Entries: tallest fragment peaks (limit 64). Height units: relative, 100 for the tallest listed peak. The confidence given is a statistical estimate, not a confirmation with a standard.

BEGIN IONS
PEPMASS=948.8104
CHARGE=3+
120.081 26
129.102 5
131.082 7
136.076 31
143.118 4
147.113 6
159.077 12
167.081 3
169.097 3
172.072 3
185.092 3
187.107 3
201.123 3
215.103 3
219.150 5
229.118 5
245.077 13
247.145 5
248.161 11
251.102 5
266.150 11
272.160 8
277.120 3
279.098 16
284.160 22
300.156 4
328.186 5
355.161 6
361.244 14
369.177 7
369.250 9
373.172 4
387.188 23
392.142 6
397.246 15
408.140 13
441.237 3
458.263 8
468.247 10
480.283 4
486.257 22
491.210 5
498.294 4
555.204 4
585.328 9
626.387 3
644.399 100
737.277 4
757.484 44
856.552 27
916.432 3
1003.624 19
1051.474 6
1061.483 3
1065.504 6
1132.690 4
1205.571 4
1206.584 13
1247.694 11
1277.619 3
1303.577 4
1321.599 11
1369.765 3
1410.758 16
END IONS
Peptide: unassigned
Measured neutral mass: 2843.409 Da

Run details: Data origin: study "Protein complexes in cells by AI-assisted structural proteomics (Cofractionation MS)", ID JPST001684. Sample source (organism): Bacillus subtilis subsp. subtilis str. 168. Experimental condition: strain: 168. Proteins were digested with trypsin. Data acquired on Q Exactive.